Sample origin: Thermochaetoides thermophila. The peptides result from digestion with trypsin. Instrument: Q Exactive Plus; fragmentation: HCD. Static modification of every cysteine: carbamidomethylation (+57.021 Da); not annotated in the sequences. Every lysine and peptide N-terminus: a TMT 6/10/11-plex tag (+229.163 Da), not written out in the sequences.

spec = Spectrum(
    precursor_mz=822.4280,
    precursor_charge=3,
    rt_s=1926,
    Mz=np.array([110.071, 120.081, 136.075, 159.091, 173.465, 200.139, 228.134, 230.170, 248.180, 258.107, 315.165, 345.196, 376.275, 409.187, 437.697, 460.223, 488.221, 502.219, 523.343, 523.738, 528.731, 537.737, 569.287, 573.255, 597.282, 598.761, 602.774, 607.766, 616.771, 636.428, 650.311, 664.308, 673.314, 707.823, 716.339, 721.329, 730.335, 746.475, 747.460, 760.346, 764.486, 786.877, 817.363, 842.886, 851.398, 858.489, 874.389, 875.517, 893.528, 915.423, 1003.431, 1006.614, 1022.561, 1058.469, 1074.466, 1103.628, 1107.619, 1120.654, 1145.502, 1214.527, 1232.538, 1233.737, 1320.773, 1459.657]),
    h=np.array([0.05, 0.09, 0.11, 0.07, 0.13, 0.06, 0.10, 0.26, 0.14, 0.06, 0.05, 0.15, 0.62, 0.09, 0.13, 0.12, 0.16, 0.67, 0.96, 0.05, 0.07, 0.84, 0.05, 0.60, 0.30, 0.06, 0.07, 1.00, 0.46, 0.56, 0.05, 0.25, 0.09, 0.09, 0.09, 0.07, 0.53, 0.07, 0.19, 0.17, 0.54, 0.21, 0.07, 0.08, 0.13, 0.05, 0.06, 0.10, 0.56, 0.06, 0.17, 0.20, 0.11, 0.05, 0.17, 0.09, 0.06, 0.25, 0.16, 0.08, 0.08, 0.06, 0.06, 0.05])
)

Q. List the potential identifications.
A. N(deam)DHYGGEAASLNLEQLFK
Estimated confidence: 0.99

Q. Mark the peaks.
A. 110.071 (immonium H) | 120.081 (immonium F) | 136.075 (immonium Y) | 200.139 (internal-LN-CO) | 228.134 (internal-LN) | 230.170 (cleaved tag) | 258.107 (internal-EQ) | 315.165 (internal-SLN) | 345.196 (b1) | 376.275 (y1) | 409.187 (b5^2+) | 437.697 (b6^2+) | 460.223 (b2) | 502.219 (b7^2+) | 523.343 (y2) | 528.731 (b8-H2O^2+) | 537.737 (b8^2+) | 569.287 (a3) | 573.255 (b9^2+) | 597.282 (b3) | 607.766 (b10-H2O^2+) | 616.771 (b10^2+) | 636.428 (y3) | 664.308 (b11-H2O^2+) | 673.314 (b11^2+) | 721.329 (b12-H2O^2+) | 730.335 (b12^2+) | 746.475 (y4-H2O) | 747.460 (y4-NH3) | 760.346 (b4) | 764.486 (y4) | 786.877 (b13^2+) | 817.363 (b5) | 842.886 (b14-NH3^2+) | 851.398 (b14^2+) | 874.389 (b6) | 875.517 (y5-H2O) | 893.528 (y5) | 915.423 (b15^2+) | 1003.431 (b7) | 1006.614 (y6) | 1074.466 (b8) | 1103.628 (y7-NH3) | 1120.654 (y7) | 1145.502 (b9) | 1214.527 (b10-H2O) | 1232.538 (b10) | 1233.737 (y8) | 1320.773 (y9) | 1459.657 (b12)

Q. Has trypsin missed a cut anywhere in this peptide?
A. No, none.

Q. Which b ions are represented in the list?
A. b1, b2, b3, b4, b5, b6, b7, b8, b9, b10, b11, b12, b13, b14 and b15.

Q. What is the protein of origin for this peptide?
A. Rab GDP dissociation inhibitor (CTHT_0029670, G0S8F2, Chaetomium thermophilum), residues 40 to 57.